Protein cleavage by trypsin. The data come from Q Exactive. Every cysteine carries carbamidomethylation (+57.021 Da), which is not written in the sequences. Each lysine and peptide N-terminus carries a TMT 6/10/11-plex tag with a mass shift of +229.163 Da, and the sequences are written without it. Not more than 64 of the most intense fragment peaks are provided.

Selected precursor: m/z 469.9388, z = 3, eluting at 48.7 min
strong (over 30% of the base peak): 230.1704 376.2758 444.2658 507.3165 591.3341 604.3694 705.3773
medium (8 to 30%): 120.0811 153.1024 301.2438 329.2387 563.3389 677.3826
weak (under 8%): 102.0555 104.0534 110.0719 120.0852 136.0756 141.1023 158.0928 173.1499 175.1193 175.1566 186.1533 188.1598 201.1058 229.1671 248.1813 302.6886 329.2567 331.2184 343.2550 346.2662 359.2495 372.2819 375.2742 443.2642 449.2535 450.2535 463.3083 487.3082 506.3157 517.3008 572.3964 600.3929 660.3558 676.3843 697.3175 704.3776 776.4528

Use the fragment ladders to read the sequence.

For the precursor at m/z 469.9388 in charge state 3+, the neutral mass is 1406.795 Da.

y series | from C-terminus | start H2O + H+ (19.018):
y1 376.2758: +357.2580 = K(+229.16)
y2 507.3165: +131.0407 = M
y3 604.3694: +97.0529 = P
From: last y ion; to: whole peptide (MH+); difference: 803.43 = a gap, left open

b series, N-terminal residue first, counted from a proton (1.007):
b1 329.2387: +328.2314 = V with the terminal +229.16
b2 444.2658: +115.0271 = D
b3 591.3341: +147.0683 = F
b4 705.3773: +114.0432 = N

b 705.3773 plus y 604.3694 differs from the neutral mass plus two protons by 99.06 = V

The matched peptide reads VDFNVPMK and has a calculated mass of 1406.800 Da.

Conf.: 99%
Annotated peaks:
* 104.0534 = imm. M
* 120.0811 = imm. F
* 230.1704 = cleaved tag
* 301.2438 = a1
* 302.6886 = y3²⁺
* 329.2387 = b1
* 359.2495 = y1-NH3
* 376.2758 = y1
* 444.2658 = b2
* 507.3165 = y2
* 563.3389 = a3
* 591.3341 = b3
* 604.3694 = y3
* 677.3826 = a4
* 705.3773 = b4